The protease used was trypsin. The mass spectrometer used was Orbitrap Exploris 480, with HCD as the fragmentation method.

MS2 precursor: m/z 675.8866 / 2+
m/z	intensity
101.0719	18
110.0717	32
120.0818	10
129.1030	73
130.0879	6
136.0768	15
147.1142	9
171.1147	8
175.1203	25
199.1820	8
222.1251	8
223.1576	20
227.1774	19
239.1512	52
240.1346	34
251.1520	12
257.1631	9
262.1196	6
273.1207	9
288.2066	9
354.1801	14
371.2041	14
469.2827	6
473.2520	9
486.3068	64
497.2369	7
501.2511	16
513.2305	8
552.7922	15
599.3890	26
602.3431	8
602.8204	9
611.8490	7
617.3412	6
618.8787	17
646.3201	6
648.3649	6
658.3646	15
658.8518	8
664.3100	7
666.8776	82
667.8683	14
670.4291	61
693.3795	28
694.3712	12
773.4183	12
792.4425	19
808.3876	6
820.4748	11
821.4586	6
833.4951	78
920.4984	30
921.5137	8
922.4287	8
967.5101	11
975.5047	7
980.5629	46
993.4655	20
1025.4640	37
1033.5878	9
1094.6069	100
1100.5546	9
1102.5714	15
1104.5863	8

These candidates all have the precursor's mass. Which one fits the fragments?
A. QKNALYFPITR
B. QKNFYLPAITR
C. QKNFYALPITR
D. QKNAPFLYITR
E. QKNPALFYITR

QKNFYALPITR (C). Matching the b and y ions to the spectrum gives 7 for A, 8 for B, 10 for C, 6 for D and 6 for E.

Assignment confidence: 99%
Peak assignments:
- y1, 175.1203
- y4, 486.3068
- y5, 599.3890
- y6, 670.4291
- y7, 833.4951
- y8, 980.5629
- y9, 1094.6069
- y10++, 611.8490
- b2, 257.1631
- b3, 371.2041
- y4-NH3, 469.2827
- b2-H2O, 239.1512
- b2-NH3, 240.1346
- b3-NH3, 354.1801
- b4-NH3, 501.2511
- b5-NH3, 664.3100
- b8-NH3++, 473.2520
- a1, 101.0719
- precursor-H2O++, 666.8776
- int(NF), 262.1196
- imm. F, 120.0818
- imm. Y, 136.0768
Looks chimeric with: KTAATDGYNAIQVGFGEKR (3+), giving y7 792.4425, b8 808.3876, y8 920.4984, b9 922.4287, b10 993.4655, y9 1033.5878